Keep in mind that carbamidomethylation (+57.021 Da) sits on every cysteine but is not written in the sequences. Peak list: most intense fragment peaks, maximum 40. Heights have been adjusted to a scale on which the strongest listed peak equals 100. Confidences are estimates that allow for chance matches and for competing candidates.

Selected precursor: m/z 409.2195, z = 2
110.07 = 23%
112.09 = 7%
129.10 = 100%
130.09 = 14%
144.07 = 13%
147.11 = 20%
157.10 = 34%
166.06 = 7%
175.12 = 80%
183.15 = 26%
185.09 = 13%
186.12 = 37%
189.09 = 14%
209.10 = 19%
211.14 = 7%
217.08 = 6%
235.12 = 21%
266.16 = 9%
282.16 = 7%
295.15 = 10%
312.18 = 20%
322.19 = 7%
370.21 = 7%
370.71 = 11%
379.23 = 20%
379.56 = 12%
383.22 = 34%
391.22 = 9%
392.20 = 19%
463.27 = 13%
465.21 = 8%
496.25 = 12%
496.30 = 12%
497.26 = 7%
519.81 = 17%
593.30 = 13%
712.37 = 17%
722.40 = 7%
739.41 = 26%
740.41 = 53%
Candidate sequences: {"AHLPHDK": 0.80}
Labelled peaks: 129.10 (y1-H2O) | 110.07 (imm. H) | 147.11 (y1) | 209.10 (b2) | 130.09 (y1-NH3) | 496.25 (y4) | 322.19 (b3)

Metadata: The proteins had been digested by trypsin. The measurements used Orbitrap Exploris 480 as the mass spectrometer and HCD for fragmentation.